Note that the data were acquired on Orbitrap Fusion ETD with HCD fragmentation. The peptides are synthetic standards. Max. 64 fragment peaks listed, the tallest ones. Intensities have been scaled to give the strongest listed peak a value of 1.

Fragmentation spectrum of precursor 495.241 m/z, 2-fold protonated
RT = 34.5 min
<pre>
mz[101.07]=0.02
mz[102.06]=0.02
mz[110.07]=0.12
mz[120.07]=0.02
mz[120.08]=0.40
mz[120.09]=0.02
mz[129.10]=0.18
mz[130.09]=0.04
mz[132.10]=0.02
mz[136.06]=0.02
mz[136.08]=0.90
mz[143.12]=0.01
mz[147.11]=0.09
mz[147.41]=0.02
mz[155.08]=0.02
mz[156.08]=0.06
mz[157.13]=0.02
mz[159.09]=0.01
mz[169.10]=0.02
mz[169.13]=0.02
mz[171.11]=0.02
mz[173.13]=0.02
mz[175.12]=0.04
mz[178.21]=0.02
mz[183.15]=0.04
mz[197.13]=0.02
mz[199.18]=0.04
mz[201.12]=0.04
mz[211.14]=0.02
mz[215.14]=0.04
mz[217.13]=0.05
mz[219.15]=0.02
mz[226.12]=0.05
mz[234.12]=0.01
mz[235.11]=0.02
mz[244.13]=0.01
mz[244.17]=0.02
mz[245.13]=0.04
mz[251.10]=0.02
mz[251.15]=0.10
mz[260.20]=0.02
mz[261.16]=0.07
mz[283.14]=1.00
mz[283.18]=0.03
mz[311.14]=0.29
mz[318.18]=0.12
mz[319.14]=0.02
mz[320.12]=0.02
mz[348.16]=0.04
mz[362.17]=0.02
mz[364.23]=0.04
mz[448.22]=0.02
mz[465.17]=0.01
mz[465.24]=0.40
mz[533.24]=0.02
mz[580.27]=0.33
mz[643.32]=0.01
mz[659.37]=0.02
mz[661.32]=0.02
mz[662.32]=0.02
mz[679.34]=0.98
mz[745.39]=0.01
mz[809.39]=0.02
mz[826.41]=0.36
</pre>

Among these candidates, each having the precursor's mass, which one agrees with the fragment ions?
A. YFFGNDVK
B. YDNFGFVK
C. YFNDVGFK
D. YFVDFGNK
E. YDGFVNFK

Choice D, YFVDFGNK.

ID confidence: 99%
Explained peaks:
y1: 147.11
y2: 261.16
y3: 318.18
y4: 465.24
y5: 580.27
y6: 679.34
y7: 826.41
b2: 311.14
y1-H2O: 129.10
y1-NH3: 130.09
y2-NH3: 244.13
y4-NH3: 448.22
y6-NH3: 662.32
y7-NH3: 809.39
a2: 283.14
internal FGN: 319.14
internal DFG: 320.12
internal FVD: 362.17
imm(F): 120.08
imm(Y): 136.08